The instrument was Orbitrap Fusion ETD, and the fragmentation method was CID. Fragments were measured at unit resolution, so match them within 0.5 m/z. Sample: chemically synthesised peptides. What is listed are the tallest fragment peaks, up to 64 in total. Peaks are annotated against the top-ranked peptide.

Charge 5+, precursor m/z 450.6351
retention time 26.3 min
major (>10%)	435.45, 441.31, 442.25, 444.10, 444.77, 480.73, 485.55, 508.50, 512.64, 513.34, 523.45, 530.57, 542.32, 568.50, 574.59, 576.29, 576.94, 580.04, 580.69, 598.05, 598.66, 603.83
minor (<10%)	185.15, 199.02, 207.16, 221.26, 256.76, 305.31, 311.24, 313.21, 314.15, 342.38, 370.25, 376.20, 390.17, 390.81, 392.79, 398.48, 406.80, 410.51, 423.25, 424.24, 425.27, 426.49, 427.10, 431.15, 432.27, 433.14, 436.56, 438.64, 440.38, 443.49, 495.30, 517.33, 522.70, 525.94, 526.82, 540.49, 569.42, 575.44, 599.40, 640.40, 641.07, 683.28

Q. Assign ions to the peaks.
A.
* 485.55 = y11^3
* 542.32 = y13^3
* 580.04 = y14^3
* 603.83 = y15^3
* 185.15 = b2
* 313.21 = b3
* 370.25 = b4
* 441.31 = b5
* 683.28 = b8
* 423.25 = b5-18
* 576.94 = b12-18^2

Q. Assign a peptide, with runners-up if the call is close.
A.
1. IAQGAANGINFLHENHHIHR: very strong

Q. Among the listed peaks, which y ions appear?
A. y11, y13, y14 and y15.

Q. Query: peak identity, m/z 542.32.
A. At m/z 542.32 the ion is y13^3, which denotes the last 13 residues (GINFLHENHHIHR), charge 3+.

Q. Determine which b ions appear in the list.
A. b2, b3, b4, b5 and b8.